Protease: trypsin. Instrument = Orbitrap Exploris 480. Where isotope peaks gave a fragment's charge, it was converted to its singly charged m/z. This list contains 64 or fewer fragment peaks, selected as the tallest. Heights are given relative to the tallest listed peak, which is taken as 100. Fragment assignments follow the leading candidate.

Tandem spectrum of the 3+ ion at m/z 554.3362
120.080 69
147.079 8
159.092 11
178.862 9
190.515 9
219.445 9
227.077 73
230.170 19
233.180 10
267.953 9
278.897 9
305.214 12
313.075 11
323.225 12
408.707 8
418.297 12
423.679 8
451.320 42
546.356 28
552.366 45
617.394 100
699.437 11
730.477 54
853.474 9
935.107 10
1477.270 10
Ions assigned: 120.080 (imm(F)) | 305.214 (tag ion) | 418.297 (b1) | 451.320 (y1) | 546.356 (b3) | 552.366 (y2) | 617.394 (b4) | 699.437 (y3) | 730.477 (b5)
Shortlist:
1) (+304.21)-LAGALMTFTK(+304.21), probability 0.99
Formula: C64[13C]14H131N13[15N]4O19S | Share of listed intensity explained: 61% | Cleavages seen: 7 of 9 | Precursor neutral mass: 1659.987 Da